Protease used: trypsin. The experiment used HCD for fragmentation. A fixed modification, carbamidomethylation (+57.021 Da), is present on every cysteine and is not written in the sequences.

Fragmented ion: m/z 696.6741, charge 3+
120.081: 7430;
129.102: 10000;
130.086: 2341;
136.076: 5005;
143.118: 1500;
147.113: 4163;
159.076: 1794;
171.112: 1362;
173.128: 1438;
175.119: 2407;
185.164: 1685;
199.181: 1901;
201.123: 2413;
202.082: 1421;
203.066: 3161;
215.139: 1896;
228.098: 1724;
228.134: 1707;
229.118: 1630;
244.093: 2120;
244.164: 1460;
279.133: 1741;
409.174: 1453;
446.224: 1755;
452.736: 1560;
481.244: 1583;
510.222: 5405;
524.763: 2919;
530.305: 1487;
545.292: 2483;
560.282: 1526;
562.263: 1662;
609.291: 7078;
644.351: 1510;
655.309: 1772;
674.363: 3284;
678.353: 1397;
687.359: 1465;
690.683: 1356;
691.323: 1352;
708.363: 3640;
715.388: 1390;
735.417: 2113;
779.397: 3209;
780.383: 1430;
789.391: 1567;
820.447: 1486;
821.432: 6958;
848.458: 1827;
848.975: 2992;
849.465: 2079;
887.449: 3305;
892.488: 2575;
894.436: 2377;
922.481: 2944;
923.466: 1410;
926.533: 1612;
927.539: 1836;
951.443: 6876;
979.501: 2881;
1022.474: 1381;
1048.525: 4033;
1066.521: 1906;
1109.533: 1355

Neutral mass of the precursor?
The calculation (m/z − 1.00728) × 3 returns 2087.000 Da.

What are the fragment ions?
{"y1 +K": 147.113, "y3 +M[Oxidation]D": 409.174, "y4 +T": 510.222, "y5 +V": 609.291, "y6 +V": 708.363, "y7 +A": 779.397, "y8 +D": 894.436, "y9 +G": 951.443, "y10 +A": 1022.474, "y11 +S": 1109.533, "b4": 530.305, "b6 +SG": 674.363, "b7 +F": 821.432, "b8 +T": 922.481, "b9 +G": 979.501, "b10 +S": 1066.521, "b13²⁺ +AGD": 655.309, "y1-H2O": 129.102, "y1-NH3": 130.086, "y4-CH4SO": 446.224, "y5-CH4SO": 545.292, "y6-NH3": 691.323, "y9-CH4SO": 887.449, "b8-H2O²⁺": 452.736, "b9-H2O²⁺": 481.244, "b10-H2O": 1048.525, "b10-H2O²⁺": 524.763, "b11-H2O²⁺": 560.282, "precursor-H2O³⁺": 690.683, "internal AV-CO": 143.118, "internal TG": 159.076, "internal AV": 171.112, "internal IS-CO": 173.128, "internal IS": 201.123, "internal AGD": 244.093, "imm F": 120.081, "imm Y": 136.076}

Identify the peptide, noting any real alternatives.
RPYISGFTGSAGDAVVTM[Oxidation]DK
Conf.: firm
Lower-ranked matches: none in contention

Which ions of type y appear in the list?
y1, y3, y4, y5, y6, y7, y8, y9, y10 and y11.

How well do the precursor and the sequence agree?
Theoretical m/z 696.6737; mass error +0.5 ppm.

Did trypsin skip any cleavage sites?
None present.